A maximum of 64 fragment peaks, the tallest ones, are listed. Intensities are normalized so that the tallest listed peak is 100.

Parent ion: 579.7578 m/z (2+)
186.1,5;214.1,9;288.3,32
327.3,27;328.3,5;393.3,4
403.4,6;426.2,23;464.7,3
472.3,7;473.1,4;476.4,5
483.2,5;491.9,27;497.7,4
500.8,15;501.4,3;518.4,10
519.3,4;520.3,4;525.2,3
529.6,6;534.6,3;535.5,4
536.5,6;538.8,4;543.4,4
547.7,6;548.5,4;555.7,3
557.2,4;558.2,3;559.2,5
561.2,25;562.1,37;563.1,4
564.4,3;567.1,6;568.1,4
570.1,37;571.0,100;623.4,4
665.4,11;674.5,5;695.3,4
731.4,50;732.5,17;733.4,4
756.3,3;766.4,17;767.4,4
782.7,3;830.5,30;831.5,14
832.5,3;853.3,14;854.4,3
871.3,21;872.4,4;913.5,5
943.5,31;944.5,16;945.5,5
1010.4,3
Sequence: TGSM(+15.99)TFDDLR (prob. 99%)
PTMs: oxidation on M4
Calculated monoisotopic mass: 1157.5023 Da
Cleavages seen: 7 of 9
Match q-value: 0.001
Residues the ladder does not order: T1-G2, L9-R10
Peak identities:
ion	m/z
y2 +LR	288.3
y3 +D	403.4
y4 +D	518.4
y5 +F	665.4
y6 +T	766.4
y7 +M(+15.99)	913.5
y8++ +S	500.8
b4	393.3
b7 +TFD	756.3
b8 +D	871.3
y8-H2O++	491.9
b6-H2O	623.4
b8-H2O	853.3
parent-H2O++	571.0
y4 isotope	519.3
y6 isotope	767.4
b8-H2O isotope	854.4
b8 isotope	872.4

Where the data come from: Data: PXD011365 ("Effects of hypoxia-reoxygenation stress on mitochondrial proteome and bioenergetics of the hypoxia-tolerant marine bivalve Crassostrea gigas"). The sample is from Magallana gigas. The proteins underwent trypsin digestion. Fragmented by CID. Fragment m/z values are accurate only to about 0.5.